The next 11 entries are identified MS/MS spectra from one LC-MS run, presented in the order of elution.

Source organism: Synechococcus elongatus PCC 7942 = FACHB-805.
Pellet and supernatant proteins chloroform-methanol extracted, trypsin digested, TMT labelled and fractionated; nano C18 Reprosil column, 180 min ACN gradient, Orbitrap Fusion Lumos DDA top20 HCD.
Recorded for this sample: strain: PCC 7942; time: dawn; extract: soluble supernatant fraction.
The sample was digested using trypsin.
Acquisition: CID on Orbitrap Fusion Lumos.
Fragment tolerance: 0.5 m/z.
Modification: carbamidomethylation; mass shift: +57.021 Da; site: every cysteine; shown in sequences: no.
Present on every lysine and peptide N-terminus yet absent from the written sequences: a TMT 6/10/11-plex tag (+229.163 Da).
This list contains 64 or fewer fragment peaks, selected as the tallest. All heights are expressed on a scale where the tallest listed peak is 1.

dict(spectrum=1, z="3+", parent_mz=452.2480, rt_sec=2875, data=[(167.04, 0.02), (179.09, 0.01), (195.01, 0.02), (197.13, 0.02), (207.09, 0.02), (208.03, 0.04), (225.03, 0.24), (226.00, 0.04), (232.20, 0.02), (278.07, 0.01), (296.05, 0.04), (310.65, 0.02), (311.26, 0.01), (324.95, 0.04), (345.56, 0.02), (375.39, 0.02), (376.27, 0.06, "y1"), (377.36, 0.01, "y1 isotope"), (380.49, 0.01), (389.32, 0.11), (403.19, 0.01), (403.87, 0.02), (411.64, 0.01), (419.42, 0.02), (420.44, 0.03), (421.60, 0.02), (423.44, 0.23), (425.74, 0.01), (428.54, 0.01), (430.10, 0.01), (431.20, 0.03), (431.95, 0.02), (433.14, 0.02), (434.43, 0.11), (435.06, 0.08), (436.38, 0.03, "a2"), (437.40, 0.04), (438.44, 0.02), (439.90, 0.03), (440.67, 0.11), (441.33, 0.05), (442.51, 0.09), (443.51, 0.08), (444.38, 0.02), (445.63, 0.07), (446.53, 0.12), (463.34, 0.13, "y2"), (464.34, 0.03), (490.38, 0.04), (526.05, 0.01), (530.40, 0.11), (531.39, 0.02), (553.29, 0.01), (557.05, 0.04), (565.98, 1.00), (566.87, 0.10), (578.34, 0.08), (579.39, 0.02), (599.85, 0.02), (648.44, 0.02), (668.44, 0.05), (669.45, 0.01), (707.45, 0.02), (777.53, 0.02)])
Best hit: M(ox)SVEEASK (0.90)
Protein match: Ester cyclase (Synpcc7942_0524, Q31QW3) | Residues: 1-8 | Neutral mass: 1353.722 Da | Stretches of unproven order: M1-A6

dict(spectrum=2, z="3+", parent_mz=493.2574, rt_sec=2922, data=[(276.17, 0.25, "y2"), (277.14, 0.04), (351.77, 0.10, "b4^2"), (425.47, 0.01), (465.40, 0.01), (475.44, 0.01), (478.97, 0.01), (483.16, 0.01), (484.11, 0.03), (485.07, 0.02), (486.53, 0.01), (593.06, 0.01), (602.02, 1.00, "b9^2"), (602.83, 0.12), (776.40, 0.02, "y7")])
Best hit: SRNDQVGTDTR (0.90)
Neutral mass: 1476.750 Da | Stretches of unproven order: S1-D4, Q5-D9, T10-R11

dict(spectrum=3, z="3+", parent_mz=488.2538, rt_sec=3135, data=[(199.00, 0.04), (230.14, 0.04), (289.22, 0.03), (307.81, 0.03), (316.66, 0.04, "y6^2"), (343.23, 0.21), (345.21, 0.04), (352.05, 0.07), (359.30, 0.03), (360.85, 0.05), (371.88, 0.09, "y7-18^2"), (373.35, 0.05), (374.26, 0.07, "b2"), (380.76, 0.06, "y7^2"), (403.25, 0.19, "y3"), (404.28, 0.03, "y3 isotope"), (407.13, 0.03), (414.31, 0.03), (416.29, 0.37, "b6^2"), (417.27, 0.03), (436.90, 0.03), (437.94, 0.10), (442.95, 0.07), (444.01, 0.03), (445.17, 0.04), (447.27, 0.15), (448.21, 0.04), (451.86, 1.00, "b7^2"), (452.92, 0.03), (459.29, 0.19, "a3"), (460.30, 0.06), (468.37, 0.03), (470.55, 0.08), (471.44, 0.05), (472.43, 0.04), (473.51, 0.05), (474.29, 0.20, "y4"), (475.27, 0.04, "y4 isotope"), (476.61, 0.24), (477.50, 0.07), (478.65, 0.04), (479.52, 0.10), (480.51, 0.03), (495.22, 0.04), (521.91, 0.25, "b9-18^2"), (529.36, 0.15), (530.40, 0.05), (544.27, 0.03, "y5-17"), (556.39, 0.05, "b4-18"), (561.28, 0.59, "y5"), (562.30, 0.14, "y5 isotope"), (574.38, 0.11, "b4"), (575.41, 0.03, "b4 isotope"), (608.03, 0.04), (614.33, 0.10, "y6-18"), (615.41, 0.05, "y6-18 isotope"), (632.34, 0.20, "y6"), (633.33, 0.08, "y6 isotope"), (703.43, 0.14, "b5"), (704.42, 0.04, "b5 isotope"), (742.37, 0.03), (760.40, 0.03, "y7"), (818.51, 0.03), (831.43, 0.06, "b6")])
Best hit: SGISEQASANNR (0.99)
Protein match: Carboxyl-terminal-processing protease (Synpcc7942_0712, Q31QC5) | Residues: 289-300 | Neutral mass: 1461.740 Da | Stretches of unproven order: S1-G2, I3-S4, N10-R12

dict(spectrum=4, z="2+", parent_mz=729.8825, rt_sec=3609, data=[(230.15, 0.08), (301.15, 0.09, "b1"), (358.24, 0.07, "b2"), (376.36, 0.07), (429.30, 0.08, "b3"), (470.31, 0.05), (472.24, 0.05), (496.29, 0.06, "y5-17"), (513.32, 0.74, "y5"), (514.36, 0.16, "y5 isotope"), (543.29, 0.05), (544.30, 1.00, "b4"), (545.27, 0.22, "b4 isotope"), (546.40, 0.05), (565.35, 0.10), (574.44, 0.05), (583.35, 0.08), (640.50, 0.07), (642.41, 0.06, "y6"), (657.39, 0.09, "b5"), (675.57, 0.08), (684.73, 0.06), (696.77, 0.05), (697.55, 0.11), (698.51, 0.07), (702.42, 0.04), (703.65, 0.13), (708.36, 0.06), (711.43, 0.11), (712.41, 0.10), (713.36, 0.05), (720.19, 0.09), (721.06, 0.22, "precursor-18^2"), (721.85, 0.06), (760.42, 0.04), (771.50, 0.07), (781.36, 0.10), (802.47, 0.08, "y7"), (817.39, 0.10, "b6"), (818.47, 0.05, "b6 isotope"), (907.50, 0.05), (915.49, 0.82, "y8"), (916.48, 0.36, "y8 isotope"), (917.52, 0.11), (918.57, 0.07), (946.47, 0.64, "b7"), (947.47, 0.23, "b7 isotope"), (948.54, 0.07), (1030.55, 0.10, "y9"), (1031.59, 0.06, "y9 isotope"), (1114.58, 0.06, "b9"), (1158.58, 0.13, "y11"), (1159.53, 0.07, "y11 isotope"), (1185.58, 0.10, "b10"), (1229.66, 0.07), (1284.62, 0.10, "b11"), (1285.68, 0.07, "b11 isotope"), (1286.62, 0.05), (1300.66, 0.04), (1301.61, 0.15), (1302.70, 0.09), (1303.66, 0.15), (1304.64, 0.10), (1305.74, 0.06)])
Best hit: AGADLCEPAAVR (0.99)
Neutral mass: 1457.750 Da | Stretches of unproven order: P8-A9

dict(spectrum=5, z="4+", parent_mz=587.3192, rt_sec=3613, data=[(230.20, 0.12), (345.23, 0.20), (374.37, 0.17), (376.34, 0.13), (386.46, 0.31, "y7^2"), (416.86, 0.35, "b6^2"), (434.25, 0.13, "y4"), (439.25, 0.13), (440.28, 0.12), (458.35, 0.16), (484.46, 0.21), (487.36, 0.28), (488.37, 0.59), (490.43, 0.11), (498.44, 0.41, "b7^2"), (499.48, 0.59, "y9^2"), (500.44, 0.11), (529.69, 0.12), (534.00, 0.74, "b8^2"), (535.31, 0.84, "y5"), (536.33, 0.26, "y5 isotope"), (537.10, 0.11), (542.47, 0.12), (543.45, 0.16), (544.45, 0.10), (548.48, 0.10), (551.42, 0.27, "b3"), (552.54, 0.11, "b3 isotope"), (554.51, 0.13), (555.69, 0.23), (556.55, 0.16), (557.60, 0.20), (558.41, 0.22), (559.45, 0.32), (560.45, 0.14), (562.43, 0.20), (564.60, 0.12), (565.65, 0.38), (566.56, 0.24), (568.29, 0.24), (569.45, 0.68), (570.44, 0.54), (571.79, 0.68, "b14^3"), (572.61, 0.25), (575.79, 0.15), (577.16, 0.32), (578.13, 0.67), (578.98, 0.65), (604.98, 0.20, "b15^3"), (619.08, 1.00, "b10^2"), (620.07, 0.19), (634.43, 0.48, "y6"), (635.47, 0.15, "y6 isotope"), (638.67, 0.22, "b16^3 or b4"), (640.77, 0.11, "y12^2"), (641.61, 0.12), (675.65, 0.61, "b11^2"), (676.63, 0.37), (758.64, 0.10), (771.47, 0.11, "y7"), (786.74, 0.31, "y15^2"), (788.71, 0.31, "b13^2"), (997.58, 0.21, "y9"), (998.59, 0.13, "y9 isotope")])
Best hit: HLASHGYAVALPEHVTTSAR (0.98)
Protein match: DUF1400 domain-containing protein (Synpcc7942_0391, Q31R96) | Residues: 258-277 | Neutral mass: 2345.248 Da | Stretches of unproven order: H1-A3, S4-H5, V9-A10, P12-E13, T17-R20

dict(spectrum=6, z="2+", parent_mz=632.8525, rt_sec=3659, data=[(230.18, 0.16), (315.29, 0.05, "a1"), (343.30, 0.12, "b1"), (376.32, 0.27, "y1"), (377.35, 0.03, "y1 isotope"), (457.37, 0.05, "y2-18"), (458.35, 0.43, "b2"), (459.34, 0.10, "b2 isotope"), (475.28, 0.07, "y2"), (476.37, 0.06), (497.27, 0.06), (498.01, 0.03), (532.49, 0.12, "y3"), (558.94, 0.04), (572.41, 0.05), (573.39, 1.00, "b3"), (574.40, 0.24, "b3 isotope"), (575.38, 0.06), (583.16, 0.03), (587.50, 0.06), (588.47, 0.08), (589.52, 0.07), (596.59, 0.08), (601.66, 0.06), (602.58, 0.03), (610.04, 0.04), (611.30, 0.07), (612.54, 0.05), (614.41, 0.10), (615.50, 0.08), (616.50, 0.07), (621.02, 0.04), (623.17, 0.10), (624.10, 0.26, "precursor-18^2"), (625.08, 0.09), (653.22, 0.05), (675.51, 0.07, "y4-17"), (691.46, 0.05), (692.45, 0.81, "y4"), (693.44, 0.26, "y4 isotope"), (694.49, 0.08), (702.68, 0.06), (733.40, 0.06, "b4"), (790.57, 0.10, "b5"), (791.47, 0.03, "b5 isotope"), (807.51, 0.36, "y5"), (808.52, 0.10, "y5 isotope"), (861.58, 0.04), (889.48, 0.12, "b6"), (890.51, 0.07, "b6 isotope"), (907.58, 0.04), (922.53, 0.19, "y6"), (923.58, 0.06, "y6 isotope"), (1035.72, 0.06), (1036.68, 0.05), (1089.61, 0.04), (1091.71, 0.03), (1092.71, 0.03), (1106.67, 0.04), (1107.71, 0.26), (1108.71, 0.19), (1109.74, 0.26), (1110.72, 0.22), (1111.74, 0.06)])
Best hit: LDDCGVK (0.99)
Neutral mass: 1263.690 Da | Stretches of unproven order: none

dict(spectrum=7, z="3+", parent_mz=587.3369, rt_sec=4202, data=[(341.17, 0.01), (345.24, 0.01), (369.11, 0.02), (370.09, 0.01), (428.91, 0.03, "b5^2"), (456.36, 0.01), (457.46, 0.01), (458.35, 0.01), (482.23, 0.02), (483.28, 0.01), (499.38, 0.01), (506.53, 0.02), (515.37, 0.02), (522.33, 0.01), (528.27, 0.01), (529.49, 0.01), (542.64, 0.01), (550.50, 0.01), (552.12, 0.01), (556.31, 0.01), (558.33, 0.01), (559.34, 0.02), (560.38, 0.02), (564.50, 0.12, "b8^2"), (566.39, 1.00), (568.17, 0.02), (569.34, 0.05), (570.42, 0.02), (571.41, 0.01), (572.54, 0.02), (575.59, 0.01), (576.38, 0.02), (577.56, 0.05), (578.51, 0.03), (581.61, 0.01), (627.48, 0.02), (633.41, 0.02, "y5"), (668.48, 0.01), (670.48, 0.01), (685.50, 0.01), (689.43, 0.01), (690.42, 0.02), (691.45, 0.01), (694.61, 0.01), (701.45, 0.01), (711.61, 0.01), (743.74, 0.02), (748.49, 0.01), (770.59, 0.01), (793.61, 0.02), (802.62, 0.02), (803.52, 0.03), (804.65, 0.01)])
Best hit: REVIEGVDLM(ox)VVR (0.90)
Protein match: 3-isopropylmalate dehydrogenase (leuB, Q31N34) | Residues: 124-136 | Neutral mass: 1758.989 Da | Stretches of unproven order: R1-E5, G6-D8, L9-R13

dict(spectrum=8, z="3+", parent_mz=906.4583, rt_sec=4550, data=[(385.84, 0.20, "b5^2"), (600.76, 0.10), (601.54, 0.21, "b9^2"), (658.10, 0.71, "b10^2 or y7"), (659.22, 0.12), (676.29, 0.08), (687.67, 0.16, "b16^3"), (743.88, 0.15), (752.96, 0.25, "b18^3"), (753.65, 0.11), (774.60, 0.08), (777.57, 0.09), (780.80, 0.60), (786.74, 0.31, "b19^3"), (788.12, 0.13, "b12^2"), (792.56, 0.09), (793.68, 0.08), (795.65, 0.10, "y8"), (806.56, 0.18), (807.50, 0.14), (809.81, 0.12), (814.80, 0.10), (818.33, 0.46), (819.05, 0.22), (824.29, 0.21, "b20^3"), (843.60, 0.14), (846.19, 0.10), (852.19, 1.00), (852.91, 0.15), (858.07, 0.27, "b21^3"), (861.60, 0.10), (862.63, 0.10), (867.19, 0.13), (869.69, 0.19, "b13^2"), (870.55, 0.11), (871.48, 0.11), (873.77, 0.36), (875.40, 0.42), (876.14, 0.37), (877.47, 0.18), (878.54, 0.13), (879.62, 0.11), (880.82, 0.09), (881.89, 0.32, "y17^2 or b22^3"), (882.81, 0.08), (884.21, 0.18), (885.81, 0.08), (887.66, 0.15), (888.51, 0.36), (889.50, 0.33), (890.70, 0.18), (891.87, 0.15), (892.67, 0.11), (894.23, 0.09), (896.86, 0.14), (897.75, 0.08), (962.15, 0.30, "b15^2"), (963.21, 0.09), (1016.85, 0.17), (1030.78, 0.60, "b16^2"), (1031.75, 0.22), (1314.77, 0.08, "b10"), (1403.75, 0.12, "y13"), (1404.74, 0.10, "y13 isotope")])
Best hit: GDRPDWSSALPYYGQHPVTITAG (0.90)
Protein match: Gcp-like domain-containing protein (Synpcc7942_1459, Q31N80) | Residues: 184-206 | Neutral mass: 2716.353 Da | Stretches of unproven order: G1-D5, W6-A9, P11-Y12, G14-Q15, P17-V18, A22-G23

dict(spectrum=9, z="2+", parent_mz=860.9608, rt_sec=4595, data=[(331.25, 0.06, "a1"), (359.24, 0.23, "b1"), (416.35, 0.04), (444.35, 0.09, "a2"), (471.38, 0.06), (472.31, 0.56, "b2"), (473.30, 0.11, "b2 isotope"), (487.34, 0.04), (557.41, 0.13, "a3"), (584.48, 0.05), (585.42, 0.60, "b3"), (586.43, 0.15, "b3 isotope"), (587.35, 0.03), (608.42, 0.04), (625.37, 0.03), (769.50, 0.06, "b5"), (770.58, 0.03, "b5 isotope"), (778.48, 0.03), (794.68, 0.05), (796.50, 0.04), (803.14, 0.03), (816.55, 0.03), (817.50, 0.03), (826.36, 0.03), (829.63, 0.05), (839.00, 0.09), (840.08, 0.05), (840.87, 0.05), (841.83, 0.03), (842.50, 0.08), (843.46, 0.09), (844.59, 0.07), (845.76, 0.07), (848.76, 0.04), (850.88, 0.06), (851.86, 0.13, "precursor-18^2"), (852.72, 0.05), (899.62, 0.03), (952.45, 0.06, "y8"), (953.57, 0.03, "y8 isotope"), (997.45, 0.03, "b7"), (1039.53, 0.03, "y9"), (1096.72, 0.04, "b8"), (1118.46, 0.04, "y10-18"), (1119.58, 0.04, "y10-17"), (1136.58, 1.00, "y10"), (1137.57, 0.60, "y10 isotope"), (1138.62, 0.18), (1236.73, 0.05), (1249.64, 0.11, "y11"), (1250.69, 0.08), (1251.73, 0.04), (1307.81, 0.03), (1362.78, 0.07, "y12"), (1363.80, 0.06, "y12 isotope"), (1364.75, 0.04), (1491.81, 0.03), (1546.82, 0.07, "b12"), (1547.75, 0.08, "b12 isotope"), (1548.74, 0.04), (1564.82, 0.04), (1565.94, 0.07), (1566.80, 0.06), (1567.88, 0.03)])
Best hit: ELIPSPMVATYDR (0.99)
Protein match: 2,3-bisphosphoglycerate-independent phosphoglycerate mutase (gpmI, Q31R18) | Residues: 353-365 | Neutral mass: 1719.907 Da | Stretches of unproven order: P6-M7, A9-D12

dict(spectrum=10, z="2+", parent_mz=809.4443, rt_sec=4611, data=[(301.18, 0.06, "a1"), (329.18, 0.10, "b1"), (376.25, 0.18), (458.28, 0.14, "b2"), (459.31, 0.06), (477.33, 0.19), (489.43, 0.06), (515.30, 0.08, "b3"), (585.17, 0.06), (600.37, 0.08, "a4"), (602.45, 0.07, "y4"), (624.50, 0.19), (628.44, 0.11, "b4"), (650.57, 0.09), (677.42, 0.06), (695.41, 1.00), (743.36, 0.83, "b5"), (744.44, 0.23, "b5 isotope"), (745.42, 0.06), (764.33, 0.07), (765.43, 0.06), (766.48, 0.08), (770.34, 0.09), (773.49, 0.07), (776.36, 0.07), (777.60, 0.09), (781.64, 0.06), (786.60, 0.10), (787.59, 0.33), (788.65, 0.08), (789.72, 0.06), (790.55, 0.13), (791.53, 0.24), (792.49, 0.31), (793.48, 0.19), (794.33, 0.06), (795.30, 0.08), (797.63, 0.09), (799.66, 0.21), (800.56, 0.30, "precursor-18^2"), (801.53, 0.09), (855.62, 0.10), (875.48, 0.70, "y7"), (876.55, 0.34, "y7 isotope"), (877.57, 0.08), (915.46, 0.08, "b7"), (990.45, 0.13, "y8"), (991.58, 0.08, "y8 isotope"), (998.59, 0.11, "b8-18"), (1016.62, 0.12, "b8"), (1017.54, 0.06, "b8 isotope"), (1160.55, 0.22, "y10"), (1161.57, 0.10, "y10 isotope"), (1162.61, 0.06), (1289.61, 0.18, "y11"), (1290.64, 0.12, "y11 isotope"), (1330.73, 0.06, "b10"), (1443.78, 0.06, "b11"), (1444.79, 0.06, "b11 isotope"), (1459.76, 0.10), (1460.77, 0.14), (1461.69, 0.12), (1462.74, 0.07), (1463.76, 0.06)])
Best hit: VEGLDATTWQIR (0.99)
Protein match: N-acetylmuramoyl-L-alanine amidase (Synpcc7942_2360, Q31KM9) | Residues: 115-126 | Neutral mass: 1616.874 Da | Stretches of unproven order: A6-T7, W9-Q10

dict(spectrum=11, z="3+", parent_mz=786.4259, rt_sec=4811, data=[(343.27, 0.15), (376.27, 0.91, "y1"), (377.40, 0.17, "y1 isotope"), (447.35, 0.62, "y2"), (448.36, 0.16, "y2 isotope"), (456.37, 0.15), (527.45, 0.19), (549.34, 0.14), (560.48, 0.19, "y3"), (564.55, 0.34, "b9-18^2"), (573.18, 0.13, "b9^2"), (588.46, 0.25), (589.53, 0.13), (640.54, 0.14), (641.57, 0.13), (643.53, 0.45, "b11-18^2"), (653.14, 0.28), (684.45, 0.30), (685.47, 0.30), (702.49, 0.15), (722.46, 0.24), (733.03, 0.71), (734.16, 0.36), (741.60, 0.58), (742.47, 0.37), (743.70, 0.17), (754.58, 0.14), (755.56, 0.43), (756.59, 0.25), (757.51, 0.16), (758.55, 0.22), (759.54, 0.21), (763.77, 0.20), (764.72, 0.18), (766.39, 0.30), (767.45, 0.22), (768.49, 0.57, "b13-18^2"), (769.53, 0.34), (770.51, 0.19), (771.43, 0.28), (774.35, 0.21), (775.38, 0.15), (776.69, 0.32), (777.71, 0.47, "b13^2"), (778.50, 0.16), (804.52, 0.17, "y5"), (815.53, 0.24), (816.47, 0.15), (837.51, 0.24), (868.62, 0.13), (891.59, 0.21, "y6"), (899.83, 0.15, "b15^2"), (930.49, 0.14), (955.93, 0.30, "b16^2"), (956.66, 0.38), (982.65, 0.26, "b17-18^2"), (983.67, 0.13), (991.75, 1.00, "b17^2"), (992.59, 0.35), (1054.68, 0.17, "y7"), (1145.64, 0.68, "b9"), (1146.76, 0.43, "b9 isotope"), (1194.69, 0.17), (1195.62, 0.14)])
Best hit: GTPLM(ox)LSTVSAYSDELAK (0.90)
Protein match: ATPase (Synpcc7942_0181, Q31RV6) | Residues: 211-228 | Neutral mass: 2356.256 Da | Stretches of unproven order: G1-V9, S10-A11, D14-E15